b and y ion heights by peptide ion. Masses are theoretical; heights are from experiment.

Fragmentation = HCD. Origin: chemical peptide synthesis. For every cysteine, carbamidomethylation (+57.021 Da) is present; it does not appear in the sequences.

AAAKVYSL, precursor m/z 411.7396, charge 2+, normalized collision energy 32
132.102	87	y1+
143.081	100	b2+
214.119	10	b3+
219.134	76	y2+
342.214	15	b4+
382.197	11	y3+
441.282	35	b5+
481.266	6	y4+
604.345	24	b6+
609.361	24	y5+
680.398	54	y6+
691.377	15	b7+
751.435	16	y7+

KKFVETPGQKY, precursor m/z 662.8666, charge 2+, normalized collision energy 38
182.081	5	y1+
257.197	32	b2+
310.176	50	y2+
404.266	16	b3+
438.235	5	y3+
495.256	14	y4+
503.334	14	b4+
592.309	100	y5+
632.377	14	b5+
693.357	25	y6+
733.424	27	b6+
822.399	11	y7+
887.499	14	b8+
921.468	14	y8+
1015.557	18	b9+
1068.536	27	y9+
1196.631	7	y10+

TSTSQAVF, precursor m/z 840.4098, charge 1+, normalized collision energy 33
166.086	17	y1+
189.087	67	b2+
377.167	17	b4+
505.225	38	b5+
576.262	100	b6+
675.331	22	b7+

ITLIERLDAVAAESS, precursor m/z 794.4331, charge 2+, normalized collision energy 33
106.050	22	y1+
193.082	60	y2+
215.139	26	b2+
322.124	16	y3+
328.223	7	b3+
393.162	5	y4+
441.307	3	b4+
464.199	8	y5+
477.785	10	b8++
513.303	48	b9++
562.837	29	b10++
598.356	16	b11++
633.874	3	b12++
698.396	4	b13++
726.451	10	b6+
839.535	6	b7+
954.562	44	b8+
1018.516	5	y10+
1025.599	94	b9+
1124.667	100	b10+
1147.559	10	y11+
1195.704	75	b11+
1260.643	6	y12+
1266.742	57	b12+
1373.727	8	y13+
1395.784	30	b13+
1474.775	2	y14+

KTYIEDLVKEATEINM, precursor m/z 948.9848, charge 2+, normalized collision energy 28
150.058	8	y1+
230.150	11	b2+
264.101	46	y2+
377.185	22	y3+
393.213	10	b3+
506.228	6	y4+
506.297	22	b4+
607.276	8	y5+
635.340	18	b5+
645.851	6	b11++
678.313	6	y6+
696.374	10	b12++
750.367	23	b6+
760.896	59	b13++
807.355	8	y7+
817.438	100	b14++
834.413	3	y14++
863.451	29	b7+
874.459	86	b15++
935.450	32	y8+
962.519	90	b8+
1034.519	13	y9+
1090.614	11	b9+
1147.603	9	y10+
1219.657	11	b10+
1262.630	10	y11+
1290.694	13	b11+
1391.672	11	y12+
1520.784	3	b13+

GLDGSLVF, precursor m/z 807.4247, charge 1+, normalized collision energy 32
171.113	22	b2+
265.155	18	y2+
286.140	48	b3+
343.161	26	b4+
430.193	100	b5+
543.277	47	b6+
642.346	21	b7+

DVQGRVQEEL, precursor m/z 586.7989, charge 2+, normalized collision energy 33
132.102	86	y1+
215.103	85	b2+
261.145	12	y2+
328.180	2	b6++
343.161	19	b3+
390.187	7	y3+
392.209	5	b7++
456.730	14	b8++
479.751	10	y8++
518.246	2	y4+
521.252	4	b9++
529.285	2	y9++
556.284	29	b5+
655.352	21	b6+
773.415	5	y6+
783.411	58	b7+
830.437	100	y7+
912.453	64	b8+
958.495	86	y8+
1041.496	35	b9+

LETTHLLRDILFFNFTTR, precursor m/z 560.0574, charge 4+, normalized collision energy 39
175.119	20	y1+
243.134	13	b2+
276.167	22	y2+
377.214	46	y3+
524.283	37	y4+
540.296	100	b9++
582.288	4	b5+
596.838	41	b10++
638.326	43	y5+
653.380	18	b11++
695.372	6	b6+
715.383	3	y11++
726.914	6	b12++
785.394	13	y6+
828.467	6	y13++
896.996	3	y14++
932.462	5	y7+
1062.565	3	y17++
1079.584	10	b9+
1192.668	10	b10+
1305.753	11	b11+
1452.821	2	b12+

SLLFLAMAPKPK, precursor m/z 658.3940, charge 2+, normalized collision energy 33
147.113	2	y1+
201.123	87	b2+
244.166	40	y2+
314.207	79	b3+
372.261	4	y3+
428.260	4	y8++
461.276	23	b4+
469.313	52	y4+
501.794	9	y9++
540.350	32	y5+
558.336	11	y10++
574.360	5	b5+
614.878	1	y11++
645.397	5	b6+
671.391	46	y6+
742.428	100	y7+
776.438	2	b7+
847.475	1	b8+
855.512	72	y8+
1002.581	57	y9+
1115.665	18	y10+